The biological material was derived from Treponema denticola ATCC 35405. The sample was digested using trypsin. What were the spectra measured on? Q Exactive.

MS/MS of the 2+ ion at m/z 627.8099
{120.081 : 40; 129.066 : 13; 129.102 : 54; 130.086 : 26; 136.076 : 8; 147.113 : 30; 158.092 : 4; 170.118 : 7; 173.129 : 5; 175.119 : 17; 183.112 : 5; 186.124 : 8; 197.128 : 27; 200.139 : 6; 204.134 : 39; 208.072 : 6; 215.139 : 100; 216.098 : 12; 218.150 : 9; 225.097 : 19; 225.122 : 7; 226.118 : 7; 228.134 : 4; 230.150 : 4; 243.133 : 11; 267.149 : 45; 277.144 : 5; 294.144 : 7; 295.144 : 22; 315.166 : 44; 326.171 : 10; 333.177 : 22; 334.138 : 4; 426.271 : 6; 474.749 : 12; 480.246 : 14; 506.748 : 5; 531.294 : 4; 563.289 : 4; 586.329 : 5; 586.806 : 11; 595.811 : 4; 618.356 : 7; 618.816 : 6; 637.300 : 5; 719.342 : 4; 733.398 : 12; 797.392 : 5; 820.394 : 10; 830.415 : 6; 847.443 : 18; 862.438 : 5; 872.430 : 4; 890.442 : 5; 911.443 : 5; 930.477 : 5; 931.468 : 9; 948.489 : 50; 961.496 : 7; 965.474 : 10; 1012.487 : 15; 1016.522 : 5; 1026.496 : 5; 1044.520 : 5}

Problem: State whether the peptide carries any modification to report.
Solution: Yes, the peptide has oxidation on M8.

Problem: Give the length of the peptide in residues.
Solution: It contains 10 residues.

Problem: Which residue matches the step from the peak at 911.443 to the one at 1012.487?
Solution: Observed 101.044, residue mass 101.048, matched to threonine (T).

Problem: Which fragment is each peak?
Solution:
147.113	y1
218.150	y2
797.392	y6
911.443	y7
1012.487	y8
506.748	y8 2+
563.289	y9 2+
243.133	b2
890.442	b7
129.102	y1-H2O
130.086	y1-NH3
200.139	y2-H2O
586.329	y5-CH4SO
733.398	y6-CH4SO
847.443	y7-CH4SO
948.489	y8-CH4SO
474.749	y8-CH4SO 2+
531.294	y9-CH4SO 2+
225.122	b2-H2O
326.171	b3-H2O
872.430	b7-H2O
215.139	a2
862.438	a7
595.811	prec-CH4SO 2+
120.081	imm. F

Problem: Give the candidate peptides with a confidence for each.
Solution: EITNFREM(ox)AK
Estimated probability: 99%

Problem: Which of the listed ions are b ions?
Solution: b2 and b7.